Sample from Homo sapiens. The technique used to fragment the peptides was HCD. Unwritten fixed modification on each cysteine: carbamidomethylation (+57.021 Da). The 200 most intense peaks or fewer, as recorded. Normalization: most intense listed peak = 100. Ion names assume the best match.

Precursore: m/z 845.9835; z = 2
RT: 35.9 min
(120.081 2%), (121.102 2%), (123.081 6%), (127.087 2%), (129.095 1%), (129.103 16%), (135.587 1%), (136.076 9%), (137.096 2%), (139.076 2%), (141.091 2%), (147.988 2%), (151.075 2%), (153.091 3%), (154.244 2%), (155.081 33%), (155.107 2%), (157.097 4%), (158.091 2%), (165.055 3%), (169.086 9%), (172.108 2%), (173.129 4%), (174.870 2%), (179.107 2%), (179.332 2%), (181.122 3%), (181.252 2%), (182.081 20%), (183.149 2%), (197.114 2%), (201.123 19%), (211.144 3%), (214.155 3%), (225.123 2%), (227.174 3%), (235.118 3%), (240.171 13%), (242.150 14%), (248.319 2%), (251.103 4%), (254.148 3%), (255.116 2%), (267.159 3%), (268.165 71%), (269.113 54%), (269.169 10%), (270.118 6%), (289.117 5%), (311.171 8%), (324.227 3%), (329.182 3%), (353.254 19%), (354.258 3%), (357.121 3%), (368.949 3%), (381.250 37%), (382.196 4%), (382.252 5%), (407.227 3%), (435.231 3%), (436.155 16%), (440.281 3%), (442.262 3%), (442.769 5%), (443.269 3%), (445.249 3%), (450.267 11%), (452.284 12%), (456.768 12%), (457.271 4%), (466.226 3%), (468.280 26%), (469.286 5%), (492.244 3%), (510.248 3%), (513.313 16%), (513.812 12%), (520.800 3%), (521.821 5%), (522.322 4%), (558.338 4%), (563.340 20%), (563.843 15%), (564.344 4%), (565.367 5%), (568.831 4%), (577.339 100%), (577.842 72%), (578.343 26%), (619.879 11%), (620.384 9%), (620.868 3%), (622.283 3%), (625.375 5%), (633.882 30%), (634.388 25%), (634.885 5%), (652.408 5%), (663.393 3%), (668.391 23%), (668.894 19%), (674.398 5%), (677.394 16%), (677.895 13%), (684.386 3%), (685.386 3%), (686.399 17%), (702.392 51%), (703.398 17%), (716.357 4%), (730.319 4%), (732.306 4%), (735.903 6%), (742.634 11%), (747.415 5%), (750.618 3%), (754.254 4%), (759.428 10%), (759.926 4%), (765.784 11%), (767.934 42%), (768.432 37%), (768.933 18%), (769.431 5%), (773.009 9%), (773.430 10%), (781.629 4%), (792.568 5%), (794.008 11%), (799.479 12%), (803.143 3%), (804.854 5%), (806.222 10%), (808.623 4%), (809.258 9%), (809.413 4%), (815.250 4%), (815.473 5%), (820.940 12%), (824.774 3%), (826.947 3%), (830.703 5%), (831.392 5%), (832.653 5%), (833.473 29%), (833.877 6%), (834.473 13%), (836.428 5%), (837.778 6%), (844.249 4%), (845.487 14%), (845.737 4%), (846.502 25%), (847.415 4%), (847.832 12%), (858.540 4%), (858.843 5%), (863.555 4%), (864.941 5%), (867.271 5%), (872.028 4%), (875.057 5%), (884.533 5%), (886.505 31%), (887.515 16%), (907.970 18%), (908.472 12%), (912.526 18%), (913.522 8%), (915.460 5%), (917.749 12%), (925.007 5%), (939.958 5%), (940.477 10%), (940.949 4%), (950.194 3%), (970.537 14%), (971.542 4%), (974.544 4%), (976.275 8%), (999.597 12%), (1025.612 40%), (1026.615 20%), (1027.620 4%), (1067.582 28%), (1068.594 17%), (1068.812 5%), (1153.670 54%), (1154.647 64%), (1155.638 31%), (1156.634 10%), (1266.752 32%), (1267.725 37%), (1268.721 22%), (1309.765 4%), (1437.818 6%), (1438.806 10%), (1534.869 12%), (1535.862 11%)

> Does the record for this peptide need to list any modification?
Yes, the peptide carries carbamylation on the N-terminus.

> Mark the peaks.
y1 +Y: 182.081
y2 +S: 269.113
y3 +L: 382.196
y4 +Q: 510.248
y7 +PLL: 833.473
y8 +H: 970.537
y9 +P: 1067.582
y13: 1437.818
y14 +P: 1534.869
y14++: 767.934
b1 +[+43.0058]-I: 157.097
b2 +P: 254.148
b3 +G: 311.171
b12: 1309.765
y2-H2O: 251.103
y4-H2O: 492.244
y7-H2O: 815.473
y14-NH3++: 759.428
a1: 129.103
int(PGL): 268.165
int(PLL): 324.227
int(QLS): 329.182
int(PGLL): 381.250
int(PLLQ): 452.284
int(PGLLS): 468.280
int(PHPLL): 558.338
int(PLLQL): 565.367
int(PHPLLQ): 686.399
imm(Y): 136.076
int(PGL) M+1: 269.169
y2 M+1: 270.118
int(PGLL) M+1: 382.252
int(PGLLS) M+1: 469.286
y14-NH3++ M+1: 759.926
y14++ M+1: 768.432
y14++ M+2: 768.933
y14++ M+3: 769.431
y7 M+1: 834.473
y8 M+1: 971.542
y9 M+1: 1068.594
y14 M+1: 1535.862

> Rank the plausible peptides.
[+43.0058]-IPGLLSPHPLLQLSY
Certainty: 0.99

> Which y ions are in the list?
y1, y2, y3, y4, y7, y8, y9, y13 and y14.

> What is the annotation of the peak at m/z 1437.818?
The peak at m/z 1437.818 comes from y13, that is, the last 13 residues (GLLSPHPLLQLSY), charge 1+.

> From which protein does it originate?
Fatty acid synthase (FASN, P49327), residues 1256 to 1270.

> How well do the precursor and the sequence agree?
Calculation gives m/z 845.9800, hence an error of +4.2 ppm.